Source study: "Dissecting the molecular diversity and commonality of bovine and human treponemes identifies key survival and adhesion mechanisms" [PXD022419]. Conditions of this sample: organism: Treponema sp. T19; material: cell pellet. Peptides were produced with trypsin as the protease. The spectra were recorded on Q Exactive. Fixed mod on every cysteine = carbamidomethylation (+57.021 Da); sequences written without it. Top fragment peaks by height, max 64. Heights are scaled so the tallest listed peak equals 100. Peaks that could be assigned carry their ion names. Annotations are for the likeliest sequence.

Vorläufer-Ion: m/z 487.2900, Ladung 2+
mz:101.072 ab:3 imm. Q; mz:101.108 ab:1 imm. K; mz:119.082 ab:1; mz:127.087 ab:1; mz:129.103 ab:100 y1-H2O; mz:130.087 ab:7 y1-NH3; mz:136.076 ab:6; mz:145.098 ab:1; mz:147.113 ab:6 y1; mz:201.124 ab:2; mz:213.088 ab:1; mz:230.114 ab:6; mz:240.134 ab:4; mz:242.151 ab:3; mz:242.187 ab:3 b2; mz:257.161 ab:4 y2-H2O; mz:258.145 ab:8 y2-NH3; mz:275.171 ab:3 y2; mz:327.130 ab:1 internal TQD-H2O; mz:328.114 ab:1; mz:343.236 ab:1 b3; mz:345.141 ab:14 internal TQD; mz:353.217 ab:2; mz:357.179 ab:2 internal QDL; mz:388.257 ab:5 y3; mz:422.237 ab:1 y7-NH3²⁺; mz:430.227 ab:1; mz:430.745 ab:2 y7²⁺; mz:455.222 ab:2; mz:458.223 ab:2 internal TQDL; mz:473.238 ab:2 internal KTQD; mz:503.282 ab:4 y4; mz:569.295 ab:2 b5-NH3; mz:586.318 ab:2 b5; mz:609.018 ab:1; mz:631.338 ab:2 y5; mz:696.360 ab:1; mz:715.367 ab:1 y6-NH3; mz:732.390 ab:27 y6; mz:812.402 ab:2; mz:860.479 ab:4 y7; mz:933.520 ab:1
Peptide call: IKTQDLQK
Confidence in the match: 99%
Mods: none
Theoretical neutral mass: 972.5604 Da
Error: +5.2 ppm
Matched intensity: 85%
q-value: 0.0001
Source protein: Restriction endonuclease type IV Mrr domain-containing protein (HMPREF9195_00396, A0AA87TFM8)
Neutral mass: 972.565 Da
Order taken from the database: none